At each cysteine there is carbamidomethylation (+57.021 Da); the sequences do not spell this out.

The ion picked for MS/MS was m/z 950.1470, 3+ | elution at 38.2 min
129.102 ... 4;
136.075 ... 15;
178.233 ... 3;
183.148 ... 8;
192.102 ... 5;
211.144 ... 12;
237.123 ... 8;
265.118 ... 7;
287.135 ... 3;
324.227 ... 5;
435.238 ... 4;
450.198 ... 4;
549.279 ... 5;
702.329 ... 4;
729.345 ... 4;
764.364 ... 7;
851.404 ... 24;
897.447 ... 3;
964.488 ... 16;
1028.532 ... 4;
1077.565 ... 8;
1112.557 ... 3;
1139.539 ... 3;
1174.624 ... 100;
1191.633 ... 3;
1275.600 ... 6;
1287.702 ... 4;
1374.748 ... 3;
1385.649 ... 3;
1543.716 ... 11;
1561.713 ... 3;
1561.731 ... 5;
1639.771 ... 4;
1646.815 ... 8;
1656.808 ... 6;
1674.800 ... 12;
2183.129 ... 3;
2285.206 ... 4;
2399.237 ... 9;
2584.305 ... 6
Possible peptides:
  YTNAN(deam)TPDRLQQASLPLLSNTNCKK [0.60]
  YTNANTPDRLQ(deam)QASLPLLSNTNCKK [0.30]
Positional isomers that this scan does not fully resolve.
Neutral mass: 2847.419 Da
Annotation under the best match:
- 129.102: y1-18
- 136.075: imm. Y
- 183.148: internal LP-28
- 211.144: internal LP
- 237.123: a2
- 265.118: b2
- 287.135: internal TNA
- 324.227: internal LPL
- 435.238: y3
- 450.198: b4
- 549.279: y4
- 702.329: b12^2
- 729.345: b13-17^2
- 764.364: y6
- 851.404: y7
- 964.488: y8
- 1077.565: y9
- 1174.624: y10
- 1275.600: b11
- 1287.702: y11
- 1374.748: y12
- 1385.649: b12-18
- 1543.716: b14-18
- 1561.731: b14
- 1646.815: a15
- 1656.808: b15-18
- 1674.800: b15
- 2183.129: y19
- 2399.237: y21
- 2584.305: y23

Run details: Sample details: material: chymotrypsinogen protein. The protein sample was treated with trypsin for digestion. Fragmented using HCD.